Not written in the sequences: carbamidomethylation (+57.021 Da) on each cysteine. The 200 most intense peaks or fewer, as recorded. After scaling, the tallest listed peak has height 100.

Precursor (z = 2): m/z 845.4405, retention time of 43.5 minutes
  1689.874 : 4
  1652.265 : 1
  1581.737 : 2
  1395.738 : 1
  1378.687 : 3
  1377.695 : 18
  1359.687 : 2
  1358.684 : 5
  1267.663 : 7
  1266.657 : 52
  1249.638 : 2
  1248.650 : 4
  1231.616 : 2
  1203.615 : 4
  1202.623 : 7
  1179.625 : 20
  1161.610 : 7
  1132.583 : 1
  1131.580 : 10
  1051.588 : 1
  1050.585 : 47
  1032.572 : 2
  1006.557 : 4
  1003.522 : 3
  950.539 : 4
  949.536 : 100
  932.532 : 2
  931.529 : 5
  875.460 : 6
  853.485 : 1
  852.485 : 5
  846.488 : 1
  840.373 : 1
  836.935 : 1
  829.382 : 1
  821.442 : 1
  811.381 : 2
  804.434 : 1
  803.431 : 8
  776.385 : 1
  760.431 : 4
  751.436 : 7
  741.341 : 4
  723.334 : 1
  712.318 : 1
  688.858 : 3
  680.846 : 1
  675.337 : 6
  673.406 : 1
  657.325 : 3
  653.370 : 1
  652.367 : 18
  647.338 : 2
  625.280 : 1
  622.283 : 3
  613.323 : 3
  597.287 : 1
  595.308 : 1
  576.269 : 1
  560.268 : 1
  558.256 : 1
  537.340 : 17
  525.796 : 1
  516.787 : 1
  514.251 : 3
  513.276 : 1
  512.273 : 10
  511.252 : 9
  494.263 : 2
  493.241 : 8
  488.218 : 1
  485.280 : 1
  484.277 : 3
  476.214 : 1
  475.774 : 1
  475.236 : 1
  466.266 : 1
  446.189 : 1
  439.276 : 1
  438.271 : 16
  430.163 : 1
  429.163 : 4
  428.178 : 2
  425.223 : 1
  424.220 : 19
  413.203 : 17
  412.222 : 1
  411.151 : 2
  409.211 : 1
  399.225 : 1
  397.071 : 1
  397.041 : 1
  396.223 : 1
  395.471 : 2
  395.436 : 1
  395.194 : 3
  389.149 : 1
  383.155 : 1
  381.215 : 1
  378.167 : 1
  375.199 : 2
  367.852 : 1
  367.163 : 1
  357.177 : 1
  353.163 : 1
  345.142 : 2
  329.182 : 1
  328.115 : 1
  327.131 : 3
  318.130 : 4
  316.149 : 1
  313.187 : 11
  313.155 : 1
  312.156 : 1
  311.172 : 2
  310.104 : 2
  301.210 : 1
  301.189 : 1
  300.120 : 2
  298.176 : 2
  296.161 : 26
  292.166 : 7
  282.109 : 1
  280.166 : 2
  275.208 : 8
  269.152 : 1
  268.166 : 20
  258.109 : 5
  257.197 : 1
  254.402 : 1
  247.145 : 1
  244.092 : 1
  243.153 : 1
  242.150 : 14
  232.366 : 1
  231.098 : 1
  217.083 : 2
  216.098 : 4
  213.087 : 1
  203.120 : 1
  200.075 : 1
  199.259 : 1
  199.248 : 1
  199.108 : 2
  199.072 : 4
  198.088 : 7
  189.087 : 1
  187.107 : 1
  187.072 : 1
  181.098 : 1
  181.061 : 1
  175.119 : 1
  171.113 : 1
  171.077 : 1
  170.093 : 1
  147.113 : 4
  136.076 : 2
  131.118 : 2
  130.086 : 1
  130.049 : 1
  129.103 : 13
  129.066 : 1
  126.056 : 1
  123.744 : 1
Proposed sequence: [Gln->pyro-Glu]-QAIQSETPTVDVYKK [high, 99%]
Mods: cyclisation to pyroglutamate on the N-terminus
Chemical formula: C75H120N18O26
Calculated monoisotopic mass: 1688.8621 Da
Precursor mass error: +2.6 ppm
Share of listed intensity explained: 80%
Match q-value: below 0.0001
Residues the ladder does not order: Q1-I3
Fragment ions:
- y8, 949.536
- y11, 1266.657
- y9, 1050.585
- b3, 296.161
- y10, 1179.625
- a3, 268.166
- b4, 424.220
- y5, 652.367
- y12-NH3, 1377.695
- y4, 537.340
- internal-PTVD, 413.203
- y3, 438.271
- internal-IQ, 242.150
- y1-H2O, 129.103
- internal-AIQ, 313.187
- internal-PTVDV, 512.273
- b5, 511.252
- y2, 275.208
- b5-H2O, 493.241
- internal-QS-H2O, 198.088
- y11 iso1, 1267.663
- internal-YK, 292.166
- y6, 751.436
- y10-H2O, 1161.610
- internal-PTVDVY, 675.337
- y7, 852.485
- y8-H2O, 931.529
- internal-SE-H2O, 199.072
- internal-QS, 216.098
- y8 iso1, 950.539
- b7, 741.341
- internal-SET, 318.130
- y11-H2O, 1248.650
- prec, 1689.874
- y1, 147.113
- b6-H2O, 622.283
- y12-NH3 iso1, 1378.687
- internal-QSE-H2O, 327.131
- y12-H2O²⁺, 688.858
- internal-PTV-H2O, 280.166
- internal-SET-H2O, 300.120
- internal-SE, 217.083
- y9-H2O, 1032.572
- internal-IQS-H2O, 311.172
- internal-QSE, 345.142
- internal-TP, 199.108
- y11-NH3, 1249.638
- Y immonium, 136.076
- y8-H2O iso1, 932.532
- internal-PTV, 298.176
- internal-IQS, 329.182
- y1-NH3, 130.086
- y8-H2O²⁺, 466.266
- y5 iso1, 653.370
- internal-QSET, 446.189
- internal-ET-H2O, 213.087
- internal-TP-H2O, 181.098
- b7-H2O, 723.334
- internal-ET, 231.098
- y9²⁺, 525.796
- y9-H2O²⁺, 516.787
- internal-DVY, 378.167
- internal-TP-CO, 171.113
- y2-H2O, 257.197
- y7 iso1, 853.485
- internal-IQ iso1, 243.153
- internal-SE-CO, 189.087
- internal-TPTV, 399.225
- a4, 396.223
- internal-TVD, 316.149
- y9 iso1, 1051.588
- b4 iso1, 425.223
- internal-PTVDV iso1, 513.276
- y3 iso1, 439.276

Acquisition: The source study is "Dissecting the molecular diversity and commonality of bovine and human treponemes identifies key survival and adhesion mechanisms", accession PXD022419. Sample details: organism: Treponema phagedenis; material: cell pellet. The peptides result from digestion with trypsin. Instrument = Q Exactive.